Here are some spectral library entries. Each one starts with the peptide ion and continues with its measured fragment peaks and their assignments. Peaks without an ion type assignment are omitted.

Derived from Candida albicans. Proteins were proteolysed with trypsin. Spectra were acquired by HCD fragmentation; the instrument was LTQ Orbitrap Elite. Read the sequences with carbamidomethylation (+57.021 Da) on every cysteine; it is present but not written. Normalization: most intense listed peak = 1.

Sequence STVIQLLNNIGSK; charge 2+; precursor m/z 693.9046
101.072,0.14 imm(Q)
129.103,0.30 y1-H2O
130.087,0.10 y1-NH3
147.114,0.21 y1
171.077,0.27 b2-H2O
189.088,0.22 b2
270.146,1.00 b3-H2O
288.157,0.40 b3
291.168,0.31 y3
401.243,0.10 b4
404.253,0.12 y4
518.297,0.11 y5
632.340,0.25 y6
745.424,0.36 y7
858.511,0.33 y8
969.540,0.21 y9-NH3
986.567,0.25 y9
1099.657,0.19 y10
Conf.: 0.99

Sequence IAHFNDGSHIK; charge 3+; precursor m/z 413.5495
110.072,1.00 imm(H)
120.082,0.28 imm(F)
129.103,0.31 y1-H2O
130.087,0.21 y1-NH3
147.114,0.30 y1
157.134,0.09 a2
185.130,0.04 b2
260.198,0.09 y2
271.159,0.06 y5 2+
282.121,0.08 int GSH
322.189,0.09 b3
356.172,0.06 int AHF
397.257,0.07 y3
514.208,0.04 int HFND
527.761,0.06 y9 2+
541.313,0.08 y5
770.384,0.07 y7
917.452,0.10 y8
Conf.: 0.99